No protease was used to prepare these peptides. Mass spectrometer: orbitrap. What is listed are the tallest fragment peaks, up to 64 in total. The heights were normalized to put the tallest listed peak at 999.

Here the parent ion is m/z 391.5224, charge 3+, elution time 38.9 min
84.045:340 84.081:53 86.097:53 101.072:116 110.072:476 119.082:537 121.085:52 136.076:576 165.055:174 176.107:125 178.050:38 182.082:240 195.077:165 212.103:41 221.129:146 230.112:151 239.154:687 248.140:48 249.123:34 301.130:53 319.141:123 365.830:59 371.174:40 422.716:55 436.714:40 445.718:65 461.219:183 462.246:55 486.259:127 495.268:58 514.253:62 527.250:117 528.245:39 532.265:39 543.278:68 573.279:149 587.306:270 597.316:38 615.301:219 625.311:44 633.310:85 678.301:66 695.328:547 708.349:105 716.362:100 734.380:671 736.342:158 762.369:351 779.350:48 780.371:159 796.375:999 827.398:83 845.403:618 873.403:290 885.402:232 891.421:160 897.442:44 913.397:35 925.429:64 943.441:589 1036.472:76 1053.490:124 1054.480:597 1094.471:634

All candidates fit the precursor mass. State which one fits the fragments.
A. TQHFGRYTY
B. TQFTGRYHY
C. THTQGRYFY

Best fit: B

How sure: 0.99
Fragment assignments: y1 182.082, y2 319.141, y5 695.328, y6 796.375, y7 943.441, b2 230.112, y2-H2O 301.130, y5-NH3 678.301, y6-NH3 779.350, y7-H2O 925.429, y8-H2O 1053.490, y8-NH3 1054.480, y8-H2O++ 527.250, b2-H2O 212.103, int(FTGR) 462.246, int(GRYH) 514.253, Q-NH3 immonium 84.045, Q immonium 101.072, H immonium 110.072, Y immonium 136.076